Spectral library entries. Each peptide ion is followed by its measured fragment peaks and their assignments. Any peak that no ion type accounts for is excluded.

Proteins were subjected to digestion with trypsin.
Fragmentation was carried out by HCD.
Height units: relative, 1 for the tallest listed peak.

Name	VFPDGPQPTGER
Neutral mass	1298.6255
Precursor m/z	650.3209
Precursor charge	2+
101.071 (rel. 0.12) [immonium Q] 120.081 (rel. 0.47) [immonium F] 175.119 (rel. 0.11) [y1] 185.092 (rel. 0.12) [internal-PD-CO] 213.087 (rel. 0.20) [internal-PD] 219.149 (rel. 0.45) [a2]
226.119 (rel. 0.06) [internal-PQ] 247.144 (rel. 0.09) [b2] 270.109 (rel. 0.14) [internal-PDG] 384.188 (rel. 0.07) [y7-NH3++] 392.701 (rel. 0.07) [y7++] 421.212 (rel. 0.05) [y8++]
495.222 (rel. 0.11) [internal-PDGPQ] 518.248 (rel. 0.16) [y10-H2O++] 527.252 (rel. 0.78) [y10++] 542.258 (rel. 0.06) [y5-NH3] 559.284 (rel. 0.80) [y5] 600.786 (rel. 0.16) [y11++]
687.343 (rel. 0.06) [y6] 784.395 (rel. 0.24) [y7] 841.417 (rel. 1.00) [y8] 938.432 (rel. 0.05) [y9-H2O] 956.444 (rel. 0.48) [y9] 1053.496 (rel. 0.69) [y10]
ID confidence: 0.99

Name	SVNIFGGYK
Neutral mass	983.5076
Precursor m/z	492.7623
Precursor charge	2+
120.081 (rel. 0.21) [immonium F] 129.102 (rel. 0.08) [y1-H2O] 130.086 (rel. 0.05) [y1-NH3] 136.076 (rel. 0.19) [immonium Y] 147.113 (rel. 0.13) [y1] 159.113 (rel. 1.00) [a2]
187.108 (rel. 0.17) [b2] 200.140 (rel. 0.13) [internal-NI-CO] 214.120 (rel. 0.02) [internal-VN] 228.135 (rel. 0.05) [internal-NI] 262.120 (rel. 0.05) [internal-FGG] 301.151 (rel. 0.09) [b3]
310.177 (rel. 0.06) [y2] 367.198 (rel. 0.08) [y3] 424.219 (rel. 0.20) [y4] 571.288 (rel. 0.30) [y5] 684.371 (rel. 0.09) [y6] 781.386 (rel. 0.06) [y7-NH3]
798.415 (rel. 0.35) [y7]
ID confidence: 0.99

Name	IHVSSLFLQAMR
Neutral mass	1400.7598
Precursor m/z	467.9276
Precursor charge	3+
101.071 (rel. 0.08) [immonium Q] 104.053 (rel. 0.05) [immonium M] 110.071 (rel. 0.10) [immonium H] 120.081 (rel. 1.00) [immonium F] 158.092 (rel. 0.07) [y1-NH3] 175.119 (rel. 0.23) [y1]
209.140 (rel. 0.03) [internal-HV-CO] 237.135 (rel. 0.06) [internal-HV] 242.150 (rel. 0.04) [internal-LQ] 251.151 (rel. 0.27) [b2] 289.133 (rel. 0.06) [y2-NH3] 306.159 (rel. 0.10) [y2]
350.219 (rel. 0.17) [b3] 360.170 (rel. 0.05) [y3-NH3] 377.197 (rel. 0.34) [y3] 437.250 (rel. 0.04) [b4] 487.244 (rel. 0.05) [y4-H2O] 488.225 (rel. 0.12) [y4-NH3]
505.256 (rel. 0.58) [y4] 506.272 (rel. 0.17) [b5-H2O] 524.282 (rel. 0.13) [b5] 609.369 (rel. 0.06) [a6] 618.340 (rel. 0.39) [y5] 619.355 (rel. 0.21) [b6-H2O]
637.367 (rel. 0.16) [b6] 756.442 (rel. 0.05) [a7] 765.408 (rel. 0.10) [y6] 766.422 (rel. 0.04) [b7-H2O] 784.437 (rel. 0.16) [b7]
ID confidence: 0.99